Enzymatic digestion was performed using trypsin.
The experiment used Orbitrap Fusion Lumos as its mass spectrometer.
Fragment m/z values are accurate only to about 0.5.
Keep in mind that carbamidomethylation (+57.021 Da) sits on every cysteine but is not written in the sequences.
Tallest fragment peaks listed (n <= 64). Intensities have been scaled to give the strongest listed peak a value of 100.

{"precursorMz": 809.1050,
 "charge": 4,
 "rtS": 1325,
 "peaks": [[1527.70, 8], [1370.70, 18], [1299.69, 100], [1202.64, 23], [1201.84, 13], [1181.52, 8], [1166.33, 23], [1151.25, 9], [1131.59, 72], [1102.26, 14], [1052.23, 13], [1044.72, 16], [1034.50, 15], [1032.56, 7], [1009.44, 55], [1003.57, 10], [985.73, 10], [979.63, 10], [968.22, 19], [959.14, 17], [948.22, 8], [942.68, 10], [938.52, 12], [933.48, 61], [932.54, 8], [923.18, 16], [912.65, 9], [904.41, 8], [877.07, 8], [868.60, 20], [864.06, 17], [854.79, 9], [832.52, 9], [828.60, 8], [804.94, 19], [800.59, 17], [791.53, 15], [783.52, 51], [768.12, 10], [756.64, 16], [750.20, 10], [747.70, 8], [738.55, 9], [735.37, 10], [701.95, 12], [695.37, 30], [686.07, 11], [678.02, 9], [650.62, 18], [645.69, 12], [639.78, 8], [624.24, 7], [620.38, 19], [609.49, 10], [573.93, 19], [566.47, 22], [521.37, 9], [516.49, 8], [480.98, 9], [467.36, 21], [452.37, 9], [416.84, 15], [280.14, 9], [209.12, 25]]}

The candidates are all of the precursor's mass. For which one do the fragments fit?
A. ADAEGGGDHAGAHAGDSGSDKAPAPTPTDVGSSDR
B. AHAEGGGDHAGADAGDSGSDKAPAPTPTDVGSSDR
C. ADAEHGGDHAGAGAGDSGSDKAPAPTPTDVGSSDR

Option: B; peptide: AHAEGGGDHAGADAGDSGSDKAPAPTPTDVGSSDR. The counts of b and y ions that match are 32 for A, 43 for B and 32 for C.

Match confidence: confident, 99%
Fragment assignments:
mz,ion
209.12,b2
280.14,b3
416.84,b9(2+)
452.37,b10(2+)
467.36,y9(2+)
480.98,b11(2+)
516.49,b12(2+)
521.37,y5
566.47,y11(2+)
573.93,b13(2+)
609.49,b14(2+)
620.38,y6
645.69,b22(3+)
650.62,y13(2+)
678.02,b23(3+)
686.07,y14(2+)
695.37,b8
701.95,b24(3+)
735.37,y7
750.20,y15(2+)
804.94,precursor-H2O(4+)
832.52,b9
868.60,b20(2+)
904.41,y29(3+)
923.18,y19(2+)
932.54,b21(2+)
933.48,y9
942.68,y31(3+)
959.14,b22-H2O(2+)
968.22,b22(2+)
985.73,y32(3+)
1009.44,y21(2+) or y33(3+)
1034.50,y10
1044.72,y22(2+)
1052.23,b24(2+)
1102.26,y23(2+)
1131.59,y11
1151.25,b26(2+)
1166.33,y25(2+)
1201.84,y26(2+)
1202.64,y12
1299.69,y13
1370.70,y14